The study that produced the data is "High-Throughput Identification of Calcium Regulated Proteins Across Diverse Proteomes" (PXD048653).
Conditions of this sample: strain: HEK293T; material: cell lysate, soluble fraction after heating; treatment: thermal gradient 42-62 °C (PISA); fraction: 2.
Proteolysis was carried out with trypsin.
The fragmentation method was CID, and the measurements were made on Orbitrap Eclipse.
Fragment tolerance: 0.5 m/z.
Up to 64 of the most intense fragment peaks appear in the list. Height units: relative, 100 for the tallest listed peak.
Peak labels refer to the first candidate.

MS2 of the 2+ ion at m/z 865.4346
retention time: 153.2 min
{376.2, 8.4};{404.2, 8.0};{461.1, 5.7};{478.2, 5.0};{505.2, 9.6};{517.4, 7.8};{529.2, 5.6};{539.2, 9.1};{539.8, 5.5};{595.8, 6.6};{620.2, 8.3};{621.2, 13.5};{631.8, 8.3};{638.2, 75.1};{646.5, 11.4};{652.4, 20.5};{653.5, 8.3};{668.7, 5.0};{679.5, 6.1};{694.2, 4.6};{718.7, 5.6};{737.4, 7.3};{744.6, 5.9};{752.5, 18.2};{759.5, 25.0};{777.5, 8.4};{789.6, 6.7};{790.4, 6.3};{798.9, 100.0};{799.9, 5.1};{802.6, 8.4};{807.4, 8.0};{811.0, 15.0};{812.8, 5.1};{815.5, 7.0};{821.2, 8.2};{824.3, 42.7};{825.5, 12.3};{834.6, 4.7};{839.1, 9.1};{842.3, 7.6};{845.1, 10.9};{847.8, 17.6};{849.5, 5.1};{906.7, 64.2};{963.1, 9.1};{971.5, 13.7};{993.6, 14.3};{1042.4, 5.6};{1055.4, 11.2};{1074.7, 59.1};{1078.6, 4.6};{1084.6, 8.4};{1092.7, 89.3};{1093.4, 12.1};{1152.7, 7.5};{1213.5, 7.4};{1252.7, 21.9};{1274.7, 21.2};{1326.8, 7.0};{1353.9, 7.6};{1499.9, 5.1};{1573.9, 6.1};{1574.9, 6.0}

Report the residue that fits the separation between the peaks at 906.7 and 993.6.
The gap comes to 86.9. The residue that fits is serine (S), residue mass 87.0.

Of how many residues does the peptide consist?
It contains 12 residues.

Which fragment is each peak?
478.2 y4 | 638.2 y5 | 737.4 y6 | 824.3 y7 | 971.5 y8 | 1084.6 y9 | 1213.5 y10 | 404.2 b1 | 517.4 b2 | 646.5 b3 | 759.5 b4 | 906.7 b5 | 993.6 b6 | 1092.7 b7 | 1252.7 b8 | 1353.9 b9 | 461.1 y4-NH3 | 620.2 y5-H2O | 621.2 y5-NH3 | 807.4 y7-NH3 | 1074.7 b7-H2O | 376.2 a1 | 825.5 y7 iso1

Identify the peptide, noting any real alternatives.
(tmtpro)-VIELFSVC(cam)TNED 0.99